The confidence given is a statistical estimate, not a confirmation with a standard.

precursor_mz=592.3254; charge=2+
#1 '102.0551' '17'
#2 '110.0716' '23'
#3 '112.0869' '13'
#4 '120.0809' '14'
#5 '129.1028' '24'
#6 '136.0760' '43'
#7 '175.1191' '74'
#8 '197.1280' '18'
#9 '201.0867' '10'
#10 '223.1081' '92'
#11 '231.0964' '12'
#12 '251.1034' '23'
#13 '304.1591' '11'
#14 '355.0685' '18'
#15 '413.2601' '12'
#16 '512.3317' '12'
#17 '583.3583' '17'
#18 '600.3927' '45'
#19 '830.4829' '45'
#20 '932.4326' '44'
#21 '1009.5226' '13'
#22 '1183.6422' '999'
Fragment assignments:
* 1183.6422 = parent
* 175.1191 = y1
* 600.3927 = y5
* 830.4829 = y7
* 197.1280 = a2
* 102.0551 = E immonium
* 583.3583 = y5-NH3
* 1009.5226 = b9
* 112.0869 = R-NH3 immonium
* 512.3317 = y4-NH3
* 413.2601 = y3-NH3
Rank 1: [Gln->pyro-Glu]-QIETEAVVRR 0.90
Modified residues: cyclisation to pyroglutamate on the N-terminus | Molecular formula: C50H86N16O17 | Calculated mass: 1182.6357 Da | Precursor mass error: +0.5 ppm | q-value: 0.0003 | From protein: Uncharacterized protein YpfA (ypfA, P38491) | Location: 163-172 | Species: Bacillus subtilis | Precursor neutral mass: 1182.636 Da | Stretches of unproven order: Q1-E3, T4-E5, A6-R9

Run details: Sample organism: Bacillus subtilis subsp. subtilis str. 168. The proteins were cleaved with trypsin. The measurements were made on Q Exactive.